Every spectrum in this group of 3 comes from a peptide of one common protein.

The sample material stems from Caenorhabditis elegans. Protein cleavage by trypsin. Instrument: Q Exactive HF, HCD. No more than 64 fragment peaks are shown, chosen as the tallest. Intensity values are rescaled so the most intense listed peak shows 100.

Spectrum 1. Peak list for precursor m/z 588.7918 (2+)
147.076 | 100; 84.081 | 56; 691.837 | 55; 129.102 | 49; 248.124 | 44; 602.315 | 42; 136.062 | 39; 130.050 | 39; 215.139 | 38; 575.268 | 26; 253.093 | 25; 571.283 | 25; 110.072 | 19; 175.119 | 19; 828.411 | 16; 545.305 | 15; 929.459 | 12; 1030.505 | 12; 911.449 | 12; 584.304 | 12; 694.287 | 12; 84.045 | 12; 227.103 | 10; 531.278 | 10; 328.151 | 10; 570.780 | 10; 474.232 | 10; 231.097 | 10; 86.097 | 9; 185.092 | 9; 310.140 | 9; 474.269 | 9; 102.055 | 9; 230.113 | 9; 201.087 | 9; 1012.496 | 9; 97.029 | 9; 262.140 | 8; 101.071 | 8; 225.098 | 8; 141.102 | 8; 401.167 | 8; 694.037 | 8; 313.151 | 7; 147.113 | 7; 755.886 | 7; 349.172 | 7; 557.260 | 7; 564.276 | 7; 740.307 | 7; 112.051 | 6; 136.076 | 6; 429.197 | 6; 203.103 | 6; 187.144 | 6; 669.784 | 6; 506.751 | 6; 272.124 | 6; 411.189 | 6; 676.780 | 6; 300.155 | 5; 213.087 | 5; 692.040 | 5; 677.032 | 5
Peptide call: KTETAAPETTQ
P(correct): 0.99
Alternatives: none
Annotated peaks: imm E-H2O (84.045); imm K-NH3 (84.081); imm Q (101.071); imm E (102.055); y1-NH3 (130.050); y1 (147.076); y2-H2O (230.113); y2-NH3 (231.097); y2 (248.124); int. PET-H2O (310.140); int. PET (328.151); y3 (349.172); int. PETT (429.197); b10-H2O^2+ (506.751); b5 (531.278); y5-H2O (557.260); y5 (575.268); b6-H2O (584.304); b6 (602.315); b8 (828.411); b9-H2O (911.449); b9 (929.459); b10-H2O (1012.496); b10 (1030.505)

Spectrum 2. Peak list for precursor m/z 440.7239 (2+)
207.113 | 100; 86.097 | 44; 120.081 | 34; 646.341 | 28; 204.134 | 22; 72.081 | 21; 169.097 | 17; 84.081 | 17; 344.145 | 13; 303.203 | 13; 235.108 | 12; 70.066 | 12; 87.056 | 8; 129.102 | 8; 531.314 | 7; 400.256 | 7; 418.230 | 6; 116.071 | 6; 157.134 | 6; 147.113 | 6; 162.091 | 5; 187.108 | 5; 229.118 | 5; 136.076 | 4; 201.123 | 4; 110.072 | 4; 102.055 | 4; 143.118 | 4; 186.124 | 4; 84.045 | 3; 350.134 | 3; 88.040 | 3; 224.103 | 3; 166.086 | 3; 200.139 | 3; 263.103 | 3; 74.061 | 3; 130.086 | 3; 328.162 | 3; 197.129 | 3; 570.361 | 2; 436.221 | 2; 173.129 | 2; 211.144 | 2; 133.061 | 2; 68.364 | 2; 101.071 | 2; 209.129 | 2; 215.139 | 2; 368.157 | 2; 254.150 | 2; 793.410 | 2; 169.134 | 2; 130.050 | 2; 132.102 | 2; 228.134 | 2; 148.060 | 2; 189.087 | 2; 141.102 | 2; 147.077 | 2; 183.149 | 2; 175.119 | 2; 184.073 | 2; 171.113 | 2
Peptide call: SFDLDVGK
P(correct): 0.99
Alternatives: none
Annotated peaks: imm V (72.081); imm K-NH3 (84.081); imm L/I (86.097); imm D (88.040); imm F (120.081); y1-H2O (129.102); y1-NH3 (130.086); y1 (147.113); y2-H2O (186.124); y2-NH3 (187.108); int. DL-CO (201.123); y2 (204.134); a2 (207.113); int. DL (229.118); b2 (235.108); int. FD (263.103); y3 (303.203); int. DLD (344.145); b3 (350.134); y4 (418.230); y5 (531.314); y6 (646.341); y7 (793.410)

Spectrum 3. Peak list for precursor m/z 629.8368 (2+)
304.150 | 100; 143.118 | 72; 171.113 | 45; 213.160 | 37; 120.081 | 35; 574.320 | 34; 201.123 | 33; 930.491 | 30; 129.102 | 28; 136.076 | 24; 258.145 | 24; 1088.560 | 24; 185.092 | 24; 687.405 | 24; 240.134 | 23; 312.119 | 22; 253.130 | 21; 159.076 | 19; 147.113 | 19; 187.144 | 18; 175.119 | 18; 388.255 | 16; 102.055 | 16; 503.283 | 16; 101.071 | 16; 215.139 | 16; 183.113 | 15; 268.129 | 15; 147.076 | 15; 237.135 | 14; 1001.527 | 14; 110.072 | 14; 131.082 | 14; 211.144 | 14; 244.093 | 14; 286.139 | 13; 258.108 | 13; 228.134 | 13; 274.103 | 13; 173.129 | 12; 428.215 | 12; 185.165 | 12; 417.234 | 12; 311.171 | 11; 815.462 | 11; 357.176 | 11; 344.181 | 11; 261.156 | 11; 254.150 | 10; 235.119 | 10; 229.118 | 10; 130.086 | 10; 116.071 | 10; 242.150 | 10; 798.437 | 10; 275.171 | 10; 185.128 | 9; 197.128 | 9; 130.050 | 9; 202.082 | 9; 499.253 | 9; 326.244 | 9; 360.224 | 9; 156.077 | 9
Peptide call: GLSADQLADLQK
P(correct): 0.99
Alternatives: none
Annotated peaks: imm Q (101.071); y1-H2O (129.102); y1-NH3 (130.086); a2 (143.118); y1 (147.113); b2 (171.113); b3-H2O (240.134); b3 (258.145); int. SAD (274.103); y2 (275.171); b4-H2O (311.171); int. DQL (357.176); y3 (388.255); int. ADQL (428.215); y4 (503.283); y5 (574.320); y6 (687.405); y7-NH3 (798.437); y7 (815.462); y8 (930.491); y9 (1001.527); y10 (1088.560)

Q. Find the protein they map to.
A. CUE domain-containing protein (CELE_Y71F9AL.9, Q9N4I3).

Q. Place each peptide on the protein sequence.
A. SFDLDVGK (36-43), KTETAAPETTQ (80-90), GLSADQLADLQK (248-259).

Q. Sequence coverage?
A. 10% of the protein: 31 of 314 residues.